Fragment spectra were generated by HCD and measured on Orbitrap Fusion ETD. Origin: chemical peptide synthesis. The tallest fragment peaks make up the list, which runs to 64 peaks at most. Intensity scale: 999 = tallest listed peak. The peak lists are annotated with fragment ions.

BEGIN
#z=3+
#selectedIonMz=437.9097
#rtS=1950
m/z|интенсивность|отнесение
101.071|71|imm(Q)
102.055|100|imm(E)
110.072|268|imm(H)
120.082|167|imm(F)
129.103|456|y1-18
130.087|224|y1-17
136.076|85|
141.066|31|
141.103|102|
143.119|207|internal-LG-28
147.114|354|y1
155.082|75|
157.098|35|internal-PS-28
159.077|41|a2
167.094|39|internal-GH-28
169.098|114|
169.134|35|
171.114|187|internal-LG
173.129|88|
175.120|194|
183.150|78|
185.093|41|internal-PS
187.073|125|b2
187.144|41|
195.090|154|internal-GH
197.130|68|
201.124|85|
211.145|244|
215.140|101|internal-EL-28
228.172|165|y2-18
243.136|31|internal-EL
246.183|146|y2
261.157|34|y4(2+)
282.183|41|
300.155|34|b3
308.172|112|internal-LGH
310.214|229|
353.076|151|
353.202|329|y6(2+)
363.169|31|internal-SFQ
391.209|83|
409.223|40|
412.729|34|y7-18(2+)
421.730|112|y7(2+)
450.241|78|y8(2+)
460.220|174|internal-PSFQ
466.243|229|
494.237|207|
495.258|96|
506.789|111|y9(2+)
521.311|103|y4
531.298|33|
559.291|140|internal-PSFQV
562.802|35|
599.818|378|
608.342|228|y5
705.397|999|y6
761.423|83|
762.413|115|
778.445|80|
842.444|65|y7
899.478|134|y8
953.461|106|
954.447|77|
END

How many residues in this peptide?
Peptide length = 12 residues.

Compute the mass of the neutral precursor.
Applying (m/z − 1.00728) × 3 yields 1310.707 Da.

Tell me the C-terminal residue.
Lysine, i.e. K.

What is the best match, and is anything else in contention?
GELLGHPSFQVK
Confidence in the match: 99%